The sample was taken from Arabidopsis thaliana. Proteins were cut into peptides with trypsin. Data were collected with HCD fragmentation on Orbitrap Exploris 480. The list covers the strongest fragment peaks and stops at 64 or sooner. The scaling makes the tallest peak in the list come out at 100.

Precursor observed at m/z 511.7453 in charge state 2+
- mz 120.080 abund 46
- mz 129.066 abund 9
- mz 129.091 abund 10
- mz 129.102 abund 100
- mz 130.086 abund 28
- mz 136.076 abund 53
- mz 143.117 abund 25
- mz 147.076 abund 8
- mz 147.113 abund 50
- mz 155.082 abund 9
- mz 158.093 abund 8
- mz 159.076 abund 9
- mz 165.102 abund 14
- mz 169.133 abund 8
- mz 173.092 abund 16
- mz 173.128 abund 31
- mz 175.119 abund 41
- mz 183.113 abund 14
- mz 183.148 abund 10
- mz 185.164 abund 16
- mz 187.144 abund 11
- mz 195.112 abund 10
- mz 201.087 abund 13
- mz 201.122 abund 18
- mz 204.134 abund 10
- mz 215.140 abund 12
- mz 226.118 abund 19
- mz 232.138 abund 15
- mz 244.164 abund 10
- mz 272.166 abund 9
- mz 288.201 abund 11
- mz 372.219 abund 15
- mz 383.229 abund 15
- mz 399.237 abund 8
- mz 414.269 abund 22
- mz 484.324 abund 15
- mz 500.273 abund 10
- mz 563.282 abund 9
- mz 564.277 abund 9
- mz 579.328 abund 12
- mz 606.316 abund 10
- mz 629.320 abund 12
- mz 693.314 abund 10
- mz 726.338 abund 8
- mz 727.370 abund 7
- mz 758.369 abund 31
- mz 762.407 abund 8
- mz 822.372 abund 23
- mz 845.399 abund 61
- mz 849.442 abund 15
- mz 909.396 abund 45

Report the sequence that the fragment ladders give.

The precursor has m/z 511.7453 and charge 2+, which gives a neutral mass of 1021.476 Da.

y ladder, read from the C-terminal end, beginning with water plus a proton (19.018):
y1 175.119: +156.101 = R
y2 288.201: +113.082 = L/I
y4 564.277: +276.076 = possibly E + M(+15.99) (order not shown)
y5 693.314: +129.037 = E
y6 822.372: +129.058 = E
y7 909.396: +87.024 = S
From the last y ion to the whole peptide (MH+): 113.09 = L/I

That gives LSEE<276.076>LR; these steps do not settle the rest. L is written for L/I.

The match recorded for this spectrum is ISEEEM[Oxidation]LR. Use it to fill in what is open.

EM[Oxidation] accounts for the 276.076 gap (calc. 276.078).
The whole peptide comes to 1021.475 Da, against 1021.476 measured.

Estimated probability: 99%
Identified fragments: 158.093: y1-NH3; 173.128: a2; 175.119: y1; 183.113: b2-H2O; 201.122: b2; 288.201: y2; 564.277: y4; 629.320: y5-CH4SO; 693.314: y5; 822.372: y6; 845.399: y7-CH4SO; 909.396: y7